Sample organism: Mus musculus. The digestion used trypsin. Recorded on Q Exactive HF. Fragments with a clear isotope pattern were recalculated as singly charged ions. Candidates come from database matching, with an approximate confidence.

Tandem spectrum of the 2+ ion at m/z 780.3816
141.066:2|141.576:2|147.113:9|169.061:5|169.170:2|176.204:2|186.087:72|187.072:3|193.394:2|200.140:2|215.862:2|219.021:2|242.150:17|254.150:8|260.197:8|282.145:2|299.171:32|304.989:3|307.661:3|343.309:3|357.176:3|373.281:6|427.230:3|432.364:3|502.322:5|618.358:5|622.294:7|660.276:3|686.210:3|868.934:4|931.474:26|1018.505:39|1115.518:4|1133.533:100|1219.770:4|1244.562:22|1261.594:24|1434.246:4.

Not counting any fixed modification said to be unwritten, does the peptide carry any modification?
None.

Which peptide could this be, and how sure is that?
- ANLQDSGEQDELLK (99%)

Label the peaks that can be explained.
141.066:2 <unknown>|141.576:2 <unknown>|147.113:9 <y1>|169.061:5 <b2-NH3>|169.170:2 <unknown>|176.204:2 <unknown>|186.087:72 <b2>|187.072:3 <internal GE>|193.394:2 <unknown>|200.140:2 <unknown>|215.862:2 <unknown>|219.021:2 <unknown>|242.150:17 <internal LQ>|254.150:8 <unknown>|260.197:8 <y2>|282.145:2 <b3-NH3>|299.171:32 <b3>|304.989:3 <unknown>|307.661:3 <unknown>|343.309:3 <unknown>|357.176:3 <internal LQD>|373.281:6 <y3>|427.230:3 <b4>|432.364:3 <unknown>|502.322:5 <y4>|618.358:5 <unknown>|622.294:7 <y11-H2O^2+>|660.276:3 <unknown>|686.210:3 <unknown>|868.934:4 <unknown>|931.474:26 <y8>|1018.505:39 <y9>|1115.518:4 <y10-H2O>|1133.533:100 <y10>|1219.770:4 <unknown>|1244.562:22 <y11-NH3>|1261.594:24 <y11>|1434.246:4 <unknown>.

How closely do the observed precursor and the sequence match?
A theoretical m/z of 780.3810 puts the error at +0.7 ppm.

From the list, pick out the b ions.
b2, b3 and b4.

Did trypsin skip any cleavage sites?
No missed sites.